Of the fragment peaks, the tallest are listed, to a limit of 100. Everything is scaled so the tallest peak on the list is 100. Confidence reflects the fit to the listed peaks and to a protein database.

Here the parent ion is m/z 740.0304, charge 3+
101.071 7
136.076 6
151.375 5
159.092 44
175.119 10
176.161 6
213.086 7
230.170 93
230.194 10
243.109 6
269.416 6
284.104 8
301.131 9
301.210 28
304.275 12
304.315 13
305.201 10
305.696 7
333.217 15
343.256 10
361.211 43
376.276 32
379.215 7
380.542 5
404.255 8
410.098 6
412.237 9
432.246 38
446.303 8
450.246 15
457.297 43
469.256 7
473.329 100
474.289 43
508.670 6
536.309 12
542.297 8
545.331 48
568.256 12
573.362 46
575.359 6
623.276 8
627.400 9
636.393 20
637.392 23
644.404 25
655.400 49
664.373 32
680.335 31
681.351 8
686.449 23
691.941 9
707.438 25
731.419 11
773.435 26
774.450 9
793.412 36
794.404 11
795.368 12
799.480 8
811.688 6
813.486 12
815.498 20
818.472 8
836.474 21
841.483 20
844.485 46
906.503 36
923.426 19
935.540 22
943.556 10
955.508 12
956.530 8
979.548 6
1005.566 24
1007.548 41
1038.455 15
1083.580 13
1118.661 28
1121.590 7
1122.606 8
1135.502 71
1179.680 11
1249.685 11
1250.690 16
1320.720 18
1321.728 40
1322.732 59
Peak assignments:
175.12 y1 +R
379.22 y3 +GF
450.25 y4 +A
680.34 y6 +TE
795.37 y7 +D
923.43 y8 +Q
1038.46 y9 +D
1135.50 y10 +P
568.26 y10^2+
343.26 b1 +[TMT6plex]-L
457.30 b2 +N
655.40 b4 +PT
841.48 b5 +W
955.51 b6 +N
1083.58 b7 +Q
623.28 y11-H2O^2+
637.39 b4-H2O
813.49 a5
101.07 Imm-Q
159.09 Imm-W
230.17 intact tag
Candidates:
1) [TMT6plex]-LNPTWNQPDQDTEAGFR 0.99
PTMs: a TMT 6/10/11-plex tag on the N-terminus
Molecular formula: C94[13C]4H145N26[15N]O32
Theoretical neutral mass: 2217.0653 Da
Share of listed intensity explained: 29%
Bonds covered: 13 of 16
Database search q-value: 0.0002
Taxon: Rattus norvegicus
Precursor neutral mass: 2217.069 Da
Order taken from the database: P3-T4, T12-E13, G15-F16

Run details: Sample from Rattus norvegicus. The protease used was trypsin. The spectra come from Q Exactive HF, and fragmentation was by HCD.